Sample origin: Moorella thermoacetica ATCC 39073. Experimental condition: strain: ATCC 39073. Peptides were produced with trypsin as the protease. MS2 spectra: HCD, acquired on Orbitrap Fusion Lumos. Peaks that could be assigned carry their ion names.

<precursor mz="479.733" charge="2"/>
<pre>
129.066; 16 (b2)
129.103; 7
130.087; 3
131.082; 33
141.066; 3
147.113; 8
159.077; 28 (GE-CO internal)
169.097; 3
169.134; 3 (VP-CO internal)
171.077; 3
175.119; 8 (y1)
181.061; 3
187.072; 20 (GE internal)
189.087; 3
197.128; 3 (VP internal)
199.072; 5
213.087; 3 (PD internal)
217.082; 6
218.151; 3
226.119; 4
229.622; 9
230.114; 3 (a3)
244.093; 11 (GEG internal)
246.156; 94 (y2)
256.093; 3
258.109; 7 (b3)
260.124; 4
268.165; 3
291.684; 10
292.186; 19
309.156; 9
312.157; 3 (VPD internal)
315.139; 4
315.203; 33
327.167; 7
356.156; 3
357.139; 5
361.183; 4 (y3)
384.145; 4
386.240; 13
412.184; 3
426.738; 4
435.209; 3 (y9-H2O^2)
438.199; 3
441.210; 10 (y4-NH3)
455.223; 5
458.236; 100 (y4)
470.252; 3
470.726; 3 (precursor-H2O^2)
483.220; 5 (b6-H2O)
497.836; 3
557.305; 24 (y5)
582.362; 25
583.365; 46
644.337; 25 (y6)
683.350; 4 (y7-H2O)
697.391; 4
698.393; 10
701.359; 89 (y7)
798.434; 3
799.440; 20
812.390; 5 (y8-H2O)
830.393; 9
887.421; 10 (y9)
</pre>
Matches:
1) AGEGSVPDAR - 99%
Modifications: none | Calculated monoisotopic mass: 957.4516 Da | Bond coverage: 9 of 9 | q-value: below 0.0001 | Order not fixed by the main ion series: none